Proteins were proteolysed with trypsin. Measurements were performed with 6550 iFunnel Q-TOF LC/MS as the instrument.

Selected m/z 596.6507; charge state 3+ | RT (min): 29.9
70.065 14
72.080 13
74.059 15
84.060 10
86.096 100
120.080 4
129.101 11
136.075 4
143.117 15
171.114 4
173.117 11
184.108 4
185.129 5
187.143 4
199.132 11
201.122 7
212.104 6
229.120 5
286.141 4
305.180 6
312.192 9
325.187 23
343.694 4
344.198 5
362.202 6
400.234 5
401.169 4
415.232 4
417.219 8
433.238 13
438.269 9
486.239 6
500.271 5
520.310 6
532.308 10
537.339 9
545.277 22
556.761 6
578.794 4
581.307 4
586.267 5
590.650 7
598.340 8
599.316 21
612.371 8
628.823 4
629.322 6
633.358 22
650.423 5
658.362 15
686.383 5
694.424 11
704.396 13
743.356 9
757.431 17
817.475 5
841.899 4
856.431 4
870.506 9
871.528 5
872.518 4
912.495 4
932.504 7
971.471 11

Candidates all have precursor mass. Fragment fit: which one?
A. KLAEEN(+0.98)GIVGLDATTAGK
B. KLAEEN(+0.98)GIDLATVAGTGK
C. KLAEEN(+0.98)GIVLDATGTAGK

The answer is KLAEEN(+0.98)GIDLATVAGTGK, option B. Matched b and y ions by option: 5 for A, 14 for B and 6 for C.

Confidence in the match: fairly high
Fragment annotation: 72.080 (imm V), 74.059 (y1^2), 86.096 (imm L/I), 129.101 (y1-H2O), 143.117 (internal-GI-CO), 171.114 (internal-GI), 185.129 (internal-LA), 201.122 (internal-TV), 229.120 (internal-ID), 286.141 (internal-N(+0.98)GI), 305.180 (y3), 343.694 (y8-H2O^2), 344.198 (y4-H2O), 362.202 (y4), 400.234 (y9-H2O^2), 401.169 (internal-N(+0.98)GID), 415.232 (y5-H2O), 433.238 (y5), 486.239 (b9^2), 532.308 (y6), 590.650 (p-H2O^3), 628.823 (b12^2), 633.358 (y7), 686.383 (y8-H2O), 704.396 (y8), 743.356 (b7), 817.475 (y9), 856.431 (b8), 932.504 (y10), 971.471 (b9)